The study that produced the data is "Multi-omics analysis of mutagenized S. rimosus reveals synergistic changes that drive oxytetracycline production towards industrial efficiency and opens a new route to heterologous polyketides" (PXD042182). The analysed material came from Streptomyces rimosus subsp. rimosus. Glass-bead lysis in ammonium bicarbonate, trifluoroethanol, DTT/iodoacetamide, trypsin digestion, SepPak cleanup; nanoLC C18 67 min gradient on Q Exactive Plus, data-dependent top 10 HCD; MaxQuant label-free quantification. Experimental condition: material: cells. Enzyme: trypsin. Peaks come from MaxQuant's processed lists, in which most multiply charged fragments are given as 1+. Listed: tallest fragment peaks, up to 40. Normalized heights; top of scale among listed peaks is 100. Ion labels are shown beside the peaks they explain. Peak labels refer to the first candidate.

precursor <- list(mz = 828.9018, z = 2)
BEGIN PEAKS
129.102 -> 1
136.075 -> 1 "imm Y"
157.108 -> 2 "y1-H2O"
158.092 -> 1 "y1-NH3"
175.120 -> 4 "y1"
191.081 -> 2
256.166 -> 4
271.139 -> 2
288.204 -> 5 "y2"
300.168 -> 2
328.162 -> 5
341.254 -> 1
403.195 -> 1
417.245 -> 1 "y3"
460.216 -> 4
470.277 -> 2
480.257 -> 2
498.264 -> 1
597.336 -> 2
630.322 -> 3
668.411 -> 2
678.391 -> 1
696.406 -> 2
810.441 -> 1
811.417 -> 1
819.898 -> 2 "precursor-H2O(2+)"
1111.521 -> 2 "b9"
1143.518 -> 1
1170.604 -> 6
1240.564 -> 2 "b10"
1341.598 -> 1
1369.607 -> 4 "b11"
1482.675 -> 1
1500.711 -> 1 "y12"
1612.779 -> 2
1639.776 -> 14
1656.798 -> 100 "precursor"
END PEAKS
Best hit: RQQTFGYTEEELR (probable)
PTMs: none; Explained intensity: 66%; Bond coverage: 5 of 12; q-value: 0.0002; Protein match: Glutamate synthase (NADPH) large chain (gltB1, A0ABY3ZAX9); Location: 483-495; Residues whose order the peaks leave open: Q2-E9